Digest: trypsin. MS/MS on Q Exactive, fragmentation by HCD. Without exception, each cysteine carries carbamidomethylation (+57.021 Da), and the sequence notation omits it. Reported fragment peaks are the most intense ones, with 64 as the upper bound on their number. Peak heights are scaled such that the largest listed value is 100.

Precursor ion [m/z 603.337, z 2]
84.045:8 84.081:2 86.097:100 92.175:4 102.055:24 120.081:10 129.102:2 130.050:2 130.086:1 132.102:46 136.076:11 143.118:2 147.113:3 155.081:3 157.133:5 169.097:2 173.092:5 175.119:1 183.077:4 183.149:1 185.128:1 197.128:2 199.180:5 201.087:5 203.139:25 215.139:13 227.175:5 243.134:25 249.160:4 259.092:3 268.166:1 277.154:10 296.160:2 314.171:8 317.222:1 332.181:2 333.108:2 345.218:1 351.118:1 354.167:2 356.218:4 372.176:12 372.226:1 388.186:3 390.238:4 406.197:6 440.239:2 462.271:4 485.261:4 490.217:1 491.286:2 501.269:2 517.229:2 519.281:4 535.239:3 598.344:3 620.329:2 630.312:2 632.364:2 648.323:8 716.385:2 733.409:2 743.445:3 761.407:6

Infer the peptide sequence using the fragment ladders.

The precursor at m/z 603.337, charge 2+, has a neutral mass of 1204.659 Da.

With water plus a proton (19.018) as the starting point, the y ladder from the C-terminus reads:
y1 132.102: +113.084 = L/I
y2 203.139: +71.037 = A
y3 332.181: +129.042 = E
The whole peptide (MH+) lies 873.49 above the last y ion, matching residues not identified by this step

Reading the b ions from the N-terminus, with a proton (1.007) as the start:
b2 243.134: +242.127 = a gap (could be E + L/I, or K + N, in either order)
b3 372.176: +129.042 = E
b4 485.261: +113.085 = L/I
b5 648.323: +163.062 = Y
b6 761.407: +113.084 = L/I

Joining the ladders at b 761.407 and y 332.181: 113.09 = L/I

These singly charged ions give only part of the sequence: [242.127 Da]ELYLLEAL. L stands for leucine or isoleucine, which have the same mass.

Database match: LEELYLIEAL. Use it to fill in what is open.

242.127: LE, 242.127 by calculation
Peptide mass: 1204.659 Da (calculated).

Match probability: 99%
Assigned peaks: 86.10 immonium L/I, 132.10 y1, 243.13 b2, 203.14 y2, 102.06 immonium E, 215.14 a2, 372.18 b3, 136.08 immonium Y, 277.15 LY internal, 84.05 immonium E-H2O, 314.17 y3-H2O, 648.32 b5, 761.41 b6, 406.20 ELY internal, 199.18 LI-CO internal, 227.18 LI internal, 173.09 EA-CO internal, 201.09 EA internal, 485.26 b4, 249.16 LY-CO internal, 519.28 ELYL internal, 183.08 EA-H2O internal, 390.24 LYL internal, 356.22 LIE internal, 259.09 EE internal, 388.19 ELY-H2O internal, 535.24 EELY internal, 354.17 b3-H2O, 332.18 y3, 620.33 a5, 630.31 b5-H2O, 733.41 a6, 185.13 y2-H2O